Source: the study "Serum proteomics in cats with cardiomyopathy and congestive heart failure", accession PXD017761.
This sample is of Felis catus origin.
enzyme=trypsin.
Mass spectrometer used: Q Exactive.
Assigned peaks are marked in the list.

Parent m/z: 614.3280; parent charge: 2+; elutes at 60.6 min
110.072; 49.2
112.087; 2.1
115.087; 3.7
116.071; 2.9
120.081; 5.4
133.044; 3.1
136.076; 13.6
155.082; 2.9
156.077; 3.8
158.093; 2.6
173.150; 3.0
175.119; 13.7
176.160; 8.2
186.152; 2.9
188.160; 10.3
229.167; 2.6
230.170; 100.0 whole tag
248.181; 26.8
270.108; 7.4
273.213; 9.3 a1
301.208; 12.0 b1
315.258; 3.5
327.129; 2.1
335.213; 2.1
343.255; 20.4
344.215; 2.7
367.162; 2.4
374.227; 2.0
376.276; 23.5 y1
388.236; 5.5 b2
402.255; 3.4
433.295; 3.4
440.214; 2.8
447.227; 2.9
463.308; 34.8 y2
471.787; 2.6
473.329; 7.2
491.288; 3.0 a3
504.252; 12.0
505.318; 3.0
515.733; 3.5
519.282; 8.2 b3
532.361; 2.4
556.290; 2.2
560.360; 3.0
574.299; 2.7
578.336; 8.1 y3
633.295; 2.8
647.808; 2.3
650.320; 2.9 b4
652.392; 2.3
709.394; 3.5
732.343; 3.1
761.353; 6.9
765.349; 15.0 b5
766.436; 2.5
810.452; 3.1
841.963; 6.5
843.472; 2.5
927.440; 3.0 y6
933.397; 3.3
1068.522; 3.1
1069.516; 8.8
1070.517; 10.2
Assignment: (tmt)-ASMMN(deam)SK(tmt)
ID confidence: 0.99
Lower-ranked matches: n/a
Modified residues: a TMT 6/10/11-plex tag on the N-terminus, deamidation on N5 and a TMT 6/10/11-plex tag on K7
Chemical formula: C45[13C]8H92N10[15N]2O16S2
Monoisotopic mass: 1226.6405 Da
Explained intensity: 42%
Bonds covered: 6 of 6
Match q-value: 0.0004
Source protein: Serpin domain-containing protein (SERPING1, A0ABI7Y7Z6)
Taxon: Felis catus
Measured neutral mass: 1226.641 Da
Order taken from the database: none